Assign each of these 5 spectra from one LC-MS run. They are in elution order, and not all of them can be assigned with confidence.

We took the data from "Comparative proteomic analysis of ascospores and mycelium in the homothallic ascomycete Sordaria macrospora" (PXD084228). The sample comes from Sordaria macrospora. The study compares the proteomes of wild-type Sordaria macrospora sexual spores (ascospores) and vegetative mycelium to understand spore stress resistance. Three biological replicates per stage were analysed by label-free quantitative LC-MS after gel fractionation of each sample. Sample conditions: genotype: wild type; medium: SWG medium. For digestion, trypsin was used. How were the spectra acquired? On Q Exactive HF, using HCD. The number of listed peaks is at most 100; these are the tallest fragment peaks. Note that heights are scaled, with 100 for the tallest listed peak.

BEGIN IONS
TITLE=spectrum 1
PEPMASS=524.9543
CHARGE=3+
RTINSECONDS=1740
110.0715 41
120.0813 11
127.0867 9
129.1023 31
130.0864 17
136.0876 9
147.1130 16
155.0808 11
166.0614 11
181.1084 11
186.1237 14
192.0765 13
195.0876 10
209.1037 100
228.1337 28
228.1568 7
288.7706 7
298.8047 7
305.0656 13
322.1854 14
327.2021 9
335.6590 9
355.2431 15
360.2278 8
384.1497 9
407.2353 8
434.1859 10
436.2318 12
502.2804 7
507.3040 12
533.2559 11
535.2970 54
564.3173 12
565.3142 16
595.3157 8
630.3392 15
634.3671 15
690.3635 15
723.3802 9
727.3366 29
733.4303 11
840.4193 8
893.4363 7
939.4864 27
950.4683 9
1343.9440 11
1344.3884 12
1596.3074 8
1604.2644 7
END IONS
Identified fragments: y1 +K = 147.1130, y4 +DS[Formyl]G = 434.1859, y5 +V = 533.2559, y6++ +H = 335.6590, y7 +G = 727.3366, y8 +I = 840.4193, y9 +V = 939.4864, b2 +AH = 209.1037, b3 +I = 322.1854, b4 +N = 436.2318, b5 +V = 535.2970, b6 +V = 634.3671, b7 +V = 733.4303, y1-H2O = 129.1023, y1-NH3 = 130.0864, y2-H2O = 186.1237, a2 = 181.1084, a5 = 507.3040, int. GH = 195.0876, int. IN = 228.1337, int. INV = 327.2021, H immonium = 110.0715
Ranked matches:
#1 AHINVVVIGHVDS[Formyl]GK: strong, 85%

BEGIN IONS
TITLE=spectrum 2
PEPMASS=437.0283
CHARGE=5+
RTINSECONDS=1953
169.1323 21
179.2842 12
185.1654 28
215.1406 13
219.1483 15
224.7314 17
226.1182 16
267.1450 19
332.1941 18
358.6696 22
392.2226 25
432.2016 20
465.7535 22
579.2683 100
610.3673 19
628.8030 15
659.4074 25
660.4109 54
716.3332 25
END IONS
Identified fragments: y7 = 579.2683, y8 +H = 716.3332, y8++ = 358.6696, y9++ +F = 432.2016, y12++ +FFV = 628.8030
Ranked matches:
#1 LGGEDKKPVFFVFHGGSGSSK via the M+1 peak: weak, 60%

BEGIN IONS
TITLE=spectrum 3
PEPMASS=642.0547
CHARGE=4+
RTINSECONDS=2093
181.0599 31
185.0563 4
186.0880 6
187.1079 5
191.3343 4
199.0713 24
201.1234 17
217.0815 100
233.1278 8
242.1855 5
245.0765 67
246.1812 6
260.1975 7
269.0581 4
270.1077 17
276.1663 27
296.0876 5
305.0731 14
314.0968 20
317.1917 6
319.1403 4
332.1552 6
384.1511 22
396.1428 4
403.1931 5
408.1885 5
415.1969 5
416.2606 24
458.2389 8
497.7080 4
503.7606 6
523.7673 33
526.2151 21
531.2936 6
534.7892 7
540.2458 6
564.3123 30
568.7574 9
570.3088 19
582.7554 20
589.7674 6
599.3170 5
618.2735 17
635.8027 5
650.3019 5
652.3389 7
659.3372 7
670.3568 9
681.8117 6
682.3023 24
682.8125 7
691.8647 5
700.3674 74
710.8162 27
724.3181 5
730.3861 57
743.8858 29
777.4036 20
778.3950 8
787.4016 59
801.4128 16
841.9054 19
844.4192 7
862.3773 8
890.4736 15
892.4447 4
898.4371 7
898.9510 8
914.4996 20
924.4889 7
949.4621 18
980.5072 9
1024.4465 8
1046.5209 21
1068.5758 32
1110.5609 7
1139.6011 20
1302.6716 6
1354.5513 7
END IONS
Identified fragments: y2 +VK = 246.1812, y5 +GFN = 564.3123, y8 +DNV = 892.4447, y9 +G = 949.4621, y10 +P = 1046.5209, y10++ = 523.7673, b2 +SV = 187.1079, b8++ = 526.2151, b9++ +L = 582.7554, b10++ +A = 618.2735, b11++ +Q = 682.3023, b12++ +G = 710.8162
Ranked matches:
#1 SVEM[Oxidation]HH[Carbamidomethyl]EQLAQGVPGDNVGFNVK: very weak, 25%
#2 SVEM[Oxidation]H[Carbamidomethyl]HEQLAQGVPGDNVGFNVK: very weak, 25%
#3 SVEM[Oxidation]HHE[Carbamidomethyl]QLAQGVPGDNVGFNVK: very weak, 10%
#4 SVE[Carbamidomethyl]M[Oxidation]HHEQLAQGVPGDNVGFNVK: very weak, 10%
The doubt is over which residue is modified.

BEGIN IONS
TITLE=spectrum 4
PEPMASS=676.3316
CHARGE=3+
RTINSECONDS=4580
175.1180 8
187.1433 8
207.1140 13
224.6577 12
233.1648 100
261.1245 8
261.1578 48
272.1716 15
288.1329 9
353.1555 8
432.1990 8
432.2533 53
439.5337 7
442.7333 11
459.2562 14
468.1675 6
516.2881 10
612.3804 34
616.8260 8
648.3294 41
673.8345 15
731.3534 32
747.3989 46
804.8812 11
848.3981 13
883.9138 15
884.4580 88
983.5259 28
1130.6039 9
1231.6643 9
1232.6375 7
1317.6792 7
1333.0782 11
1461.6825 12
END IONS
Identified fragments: y1 +R = 175.1180, y4 +LSG = 432.2533, y6 +TD = 648.3294, y7 +V = 747.3989, y8 +H = 884.4580, y8++ = 442.7333, y9 +V = 983.5259, y10 +F = 1130.6039, y11 +T = 1231.6643, y12++ +D = 673.8345, y13 +N[Deamidated] = 1461.6825, y13++ = 731.3534, y14++ +F = 804.8812, y15++ +S = 848.3981, y16++ +A = 883.9138, b2 +IF = 261.1578, a2 = 233.1648
Ranked matches:
#1 IFASFN[Deamidated]DTFVHVTDLSGR: very strong, 98%

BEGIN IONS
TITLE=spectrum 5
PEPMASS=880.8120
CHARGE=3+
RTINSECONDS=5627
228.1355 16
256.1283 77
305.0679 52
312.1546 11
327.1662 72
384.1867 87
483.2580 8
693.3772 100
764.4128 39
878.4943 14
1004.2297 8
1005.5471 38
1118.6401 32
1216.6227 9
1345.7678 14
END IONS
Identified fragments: y7 = 693.3772, y8 +A = 764.4128, y10 +QL = 1005.5471, y11 +L = 1118.6401, y13 +NL = 1345.7678, b2 +[Formyl]-NI = 256.1283, b3 +A = 327.1662, b4 +G = 384.1867, b5 +V = 483.2580, a2 = 228.1355, int. PVD = 312.1546
Ranked matches:
#1 [Formyl]-NIAGVETSPVDALNLLQLAPGGHLGR: weak, 40%